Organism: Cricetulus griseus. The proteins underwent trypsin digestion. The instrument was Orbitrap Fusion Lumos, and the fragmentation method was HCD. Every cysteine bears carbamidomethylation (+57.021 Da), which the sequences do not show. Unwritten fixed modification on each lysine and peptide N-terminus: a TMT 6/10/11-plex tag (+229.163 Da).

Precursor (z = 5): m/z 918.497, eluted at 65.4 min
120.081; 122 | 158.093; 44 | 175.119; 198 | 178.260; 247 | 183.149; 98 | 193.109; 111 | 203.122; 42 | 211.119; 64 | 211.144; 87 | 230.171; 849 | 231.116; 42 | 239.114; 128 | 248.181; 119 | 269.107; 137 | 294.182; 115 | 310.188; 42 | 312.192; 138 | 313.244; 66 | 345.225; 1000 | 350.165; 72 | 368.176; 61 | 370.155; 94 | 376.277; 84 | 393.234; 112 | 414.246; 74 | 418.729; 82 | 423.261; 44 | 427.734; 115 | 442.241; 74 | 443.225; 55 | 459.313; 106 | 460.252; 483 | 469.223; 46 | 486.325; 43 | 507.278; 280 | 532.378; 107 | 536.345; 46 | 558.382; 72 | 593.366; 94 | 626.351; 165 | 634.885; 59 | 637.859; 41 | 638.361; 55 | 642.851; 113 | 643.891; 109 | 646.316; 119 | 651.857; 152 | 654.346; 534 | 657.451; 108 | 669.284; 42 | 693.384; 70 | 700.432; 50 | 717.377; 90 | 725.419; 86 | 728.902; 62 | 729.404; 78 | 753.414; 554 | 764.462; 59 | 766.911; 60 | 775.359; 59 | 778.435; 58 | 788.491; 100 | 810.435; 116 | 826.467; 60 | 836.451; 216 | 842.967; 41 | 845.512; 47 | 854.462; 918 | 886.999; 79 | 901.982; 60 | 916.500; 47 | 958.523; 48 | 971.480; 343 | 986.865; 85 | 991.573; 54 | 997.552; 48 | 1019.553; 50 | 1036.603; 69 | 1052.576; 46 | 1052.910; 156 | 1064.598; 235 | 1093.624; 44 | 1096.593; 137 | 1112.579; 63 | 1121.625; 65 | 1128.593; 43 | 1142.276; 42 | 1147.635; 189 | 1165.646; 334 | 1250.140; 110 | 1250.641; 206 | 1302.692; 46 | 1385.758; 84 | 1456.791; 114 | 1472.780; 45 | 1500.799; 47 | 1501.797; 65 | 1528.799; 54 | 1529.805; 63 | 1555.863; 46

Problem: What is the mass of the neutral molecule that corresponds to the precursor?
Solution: Take the m/z, subtract 1.00728, multiply what remains by 5, and you get 4587.449 Da.

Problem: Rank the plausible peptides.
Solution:
1. YNFVTPLTHMVVTKPEGQEQFQVAGKPVEADN(+0.98)GLR (confidence 99%)

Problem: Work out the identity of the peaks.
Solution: 175.12 y1, 345.23 y3, 460.25 y4, 646.32 y6, 775.36 y7, 971.48 y9, 1385.76 y11, 693.38 y11 2+, 1456.79 y12, 728.90 y12 2+, 1555.86 y13, 778.44 y13 2+, 1250.14 y21 2+, 1019.55 y24 3+, 1052.58 y25 3+, 393.23 b1, 507.28 b2, 654.35 b3, 753.41 b4, 854.46 b5, 1064.60 b7, 1165.65 b8, 651.86 b9 2+, 717.38 b10 2+, 766.91 b11 2+, 158.09 y1-NH3, 442.24 y4-H2O, 443.23 y4-NH3, 836.45 b5-H2O, 1147.64 b8-H2O, 642.85 b9-H2O 2+, 1036.60 b14-H2O 2+, 626.35 a3, 725.42 a4, 826.47 a5, 183.15 int. PL-CO, 203.12 int. MV-CO, 211.12 int. TH-CO, 211.14 int. PL, 231.12 int. MV, 239.11 int. TH, 269.11 int. HM, 294.18 int. TPL-H2O, 312.19 int. TPL, 368.18 int. HMV, 370.16 int. THM, 459.31 int. TK, 469.22 int. THMV, 486.33 int. AGK, 558.38 int. VTK, 657.45 int. VVTK, 669.28 int. PEGQEQ, 120.08 Imm-F, 230.17 intact tag, 729.40 y12 2+ M+1, 1052.91 y25 3+ M+1, 1250.64 y21 2+ M+1

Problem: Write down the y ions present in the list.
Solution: y1, y3, y4, y6, y7, y9, y11, y12, y13, y21, y24 and y25.